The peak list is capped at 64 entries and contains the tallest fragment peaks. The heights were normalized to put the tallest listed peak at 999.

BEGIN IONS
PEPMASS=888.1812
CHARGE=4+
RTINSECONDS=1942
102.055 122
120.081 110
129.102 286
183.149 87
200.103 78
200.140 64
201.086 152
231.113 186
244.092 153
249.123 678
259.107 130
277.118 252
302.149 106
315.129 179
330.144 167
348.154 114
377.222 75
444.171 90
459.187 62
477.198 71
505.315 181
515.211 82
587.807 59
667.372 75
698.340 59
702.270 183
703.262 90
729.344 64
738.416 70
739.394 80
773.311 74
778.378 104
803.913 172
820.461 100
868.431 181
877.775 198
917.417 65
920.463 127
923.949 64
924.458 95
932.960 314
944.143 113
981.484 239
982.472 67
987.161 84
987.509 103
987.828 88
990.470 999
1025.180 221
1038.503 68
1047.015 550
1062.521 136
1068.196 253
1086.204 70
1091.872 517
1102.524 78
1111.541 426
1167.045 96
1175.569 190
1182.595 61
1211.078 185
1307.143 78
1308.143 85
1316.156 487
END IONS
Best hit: EFAENEAKPIAQEIDEEERFPQETVDKMVK
Est. probability: 0.99
Modifications: none
Elemental formula: C154H241N39O55S
Theoretical neutral mass: 3548.6981 Da
Error: -0.7 ppm
Share of listed intensity explained: 88%
Source protein: Acyl-CoA dehydrogenase (CPZ25_015210, A0A4P9CAK9)
Organism: Eubacterium maltosivorans
Fragment annotation: 377.222 = y3, 505.315 = y4, 820.461 = y7, 587.807 = y10^2+, 739.394 = y12^2+, 803.913 = y13^2+, 868.431 = y14^2+, 932.960 = y15^2+, 990.470 = y16^2+, 1047.015 = y17^2+, 698.340 = y17^3+, 1111.541 = y18^2+, 1175.569 = y19^2+, 1211.078 = y20^2+, 1316.156 = y22^2+, 877.775 = y22^3+, 920.463 = y23^3+, 944.143 = y24^3+, 987.161 = y25^3+, 1025.180 = y26^3+, 1068.196 = y27^3+, 1091.872 = y28^3+, 277.118 = b2, 348.154 = b3, 477.198 = b4, 729.344 = b13^2+, 129.102 = y1-H2O, 923.949 = y15-H2O^2+, 924.458 = y15-NH3^2+, 981.484 = y16-H2O^2+, 1038.503 = y17-NH3^2+, 1102.524 = y18-H2O^2+, 1167.045 = y19-NH3^2+, 1307.143 = y22-H2O^2+, 259.107 = b2-H2O, 330.144 = b3-H2O, 459.187 = b4-H2O, 702.270 = b6-H2O, 703.262 = b6-NH3, 773.311 = b7-H2O, 1182.595 = b11-H2O, 102.055 = a1, 249.123 = a2, 200.103 = AQ internal, 200.140 = AK internal, 201.086 = AE internal, 244.092 = EN internal, 315.129 = AEN internal, 444.171 = AENE internal, 120.081 = Imm-F

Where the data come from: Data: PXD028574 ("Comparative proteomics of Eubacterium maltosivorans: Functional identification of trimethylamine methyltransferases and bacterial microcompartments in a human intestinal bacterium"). Taxonomy: Eubacterium maltosivorans. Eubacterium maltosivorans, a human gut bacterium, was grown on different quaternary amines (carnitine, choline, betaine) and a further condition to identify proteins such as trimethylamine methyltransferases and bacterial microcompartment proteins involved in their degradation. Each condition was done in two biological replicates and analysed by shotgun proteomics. Recorded for this sample: material: cells; medium: basal medium with 2.5 g/L peptone and 2.5 g/L yeast extract; treatment: carnitine; dose: 20 mM; time: late exponential phase. Digestion protease: trypsin. Spectra were acquired by HCD fragmentation; the instrument was Orbitrap Exploris 480.